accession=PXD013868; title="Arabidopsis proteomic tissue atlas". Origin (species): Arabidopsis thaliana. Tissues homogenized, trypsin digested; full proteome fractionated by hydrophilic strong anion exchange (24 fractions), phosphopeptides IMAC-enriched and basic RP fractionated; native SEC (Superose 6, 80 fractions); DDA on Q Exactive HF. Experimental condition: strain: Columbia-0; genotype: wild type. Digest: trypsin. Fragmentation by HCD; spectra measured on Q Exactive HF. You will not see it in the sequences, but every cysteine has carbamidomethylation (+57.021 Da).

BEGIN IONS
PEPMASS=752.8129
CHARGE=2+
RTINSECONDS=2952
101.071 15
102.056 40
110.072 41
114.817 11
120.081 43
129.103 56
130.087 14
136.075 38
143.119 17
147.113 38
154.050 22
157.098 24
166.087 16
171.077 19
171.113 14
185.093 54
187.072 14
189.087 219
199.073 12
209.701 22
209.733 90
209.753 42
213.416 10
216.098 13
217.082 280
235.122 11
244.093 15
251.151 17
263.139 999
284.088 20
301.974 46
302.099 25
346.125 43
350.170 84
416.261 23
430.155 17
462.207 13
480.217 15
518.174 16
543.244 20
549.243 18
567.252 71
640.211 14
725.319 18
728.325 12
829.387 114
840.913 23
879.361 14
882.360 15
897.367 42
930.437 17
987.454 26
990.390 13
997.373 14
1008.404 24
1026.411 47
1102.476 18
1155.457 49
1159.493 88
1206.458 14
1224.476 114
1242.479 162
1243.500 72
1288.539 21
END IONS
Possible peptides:
#1 SEEGDGTPHSSASPF, probability 0.99
PTMs: none; Chemical formula: C62H89N17O27; Calculated monoisotopic mass: 1503.6114 Da; Precursor error: -0.1 ppm; Share of listed intensity explained: 74%; Bond coverage: 10 of 14; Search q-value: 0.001; Order not fixed by the main ion series: S1-E2, P8-S10, S11-A12
Marked peaks:
- 263.14: y2+
- 217.08: b2+
- 189.09: a2+
- 1242.48: b13+
- 829.39: y8+
- 1224.48: b13-H2O+
- 1159.49: y12+
- 350.17: y3+
- 567.25: internal PHSSAS
- 185.09: internal SP
- 1155.46: b12+
- 120.08: F immonium
- 346.13: b3+
- 110.07: H immonium
- 102.06: E immonium
- 987.45: y10+
- 302.10: internal EGD
- 157.10: internal SP-CO
- 1288.54: y13+
- 284.09: internal EGD-H2O
- 1102.48: y11+
- 930.44: y9+
- 518.17: b5+
- 166.09: y1+
- 480.22: internal PHSSA
- 997.37: b10+
- 187.07: internal EG
- 199.07: b2-H2O+